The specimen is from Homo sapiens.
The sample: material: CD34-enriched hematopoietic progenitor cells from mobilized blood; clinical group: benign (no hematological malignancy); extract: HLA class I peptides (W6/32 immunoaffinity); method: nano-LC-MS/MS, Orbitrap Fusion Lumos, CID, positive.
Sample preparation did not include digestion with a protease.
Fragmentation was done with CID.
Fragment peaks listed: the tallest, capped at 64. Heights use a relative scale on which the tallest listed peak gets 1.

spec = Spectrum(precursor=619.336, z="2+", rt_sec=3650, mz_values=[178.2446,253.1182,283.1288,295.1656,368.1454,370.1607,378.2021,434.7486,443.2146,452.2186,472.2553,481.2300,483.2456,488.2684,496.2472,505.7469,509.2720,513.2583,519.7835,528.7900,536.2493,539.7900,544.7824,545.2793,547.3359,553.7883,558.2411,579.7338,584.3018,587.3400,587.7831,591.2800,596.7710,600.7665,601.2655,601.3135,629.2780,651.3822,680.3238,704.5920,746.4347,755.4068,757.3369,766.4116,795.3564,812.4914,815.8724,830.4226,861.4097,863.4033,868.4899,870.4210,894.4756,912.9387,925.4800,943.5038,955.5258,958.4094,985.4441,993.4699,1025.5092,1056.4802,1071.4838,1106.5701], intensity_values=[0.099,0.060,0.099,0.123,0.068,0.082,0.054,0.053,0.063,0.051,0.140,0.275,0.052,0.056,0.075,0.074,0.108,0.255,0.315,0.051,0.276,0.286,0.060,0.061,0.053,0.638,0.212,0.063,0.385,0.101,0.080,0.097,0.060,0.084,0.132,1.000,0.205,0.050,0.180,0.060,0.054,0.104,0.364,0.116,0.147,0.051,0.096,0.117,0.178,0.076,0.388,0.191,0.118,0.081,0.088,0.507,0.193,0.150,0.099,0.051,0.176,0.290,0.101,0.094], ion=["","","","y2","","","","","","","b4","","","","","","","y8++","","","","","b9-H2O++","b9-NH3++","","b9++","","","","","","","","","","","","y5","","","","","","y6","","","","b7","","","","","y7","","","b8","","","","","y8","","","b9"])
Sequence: VLMQDSRLYL, probability 98%
Modifications: none
Chemical formula: C55H92N14O16S
Explained intensity: 24%
Bonds covered: 7 of 9
Source protein: Cyclin-dependent kinase 1 (CDK1, P06493)
Taxon: Homo sapiens
Observed mass: 1236.657 Da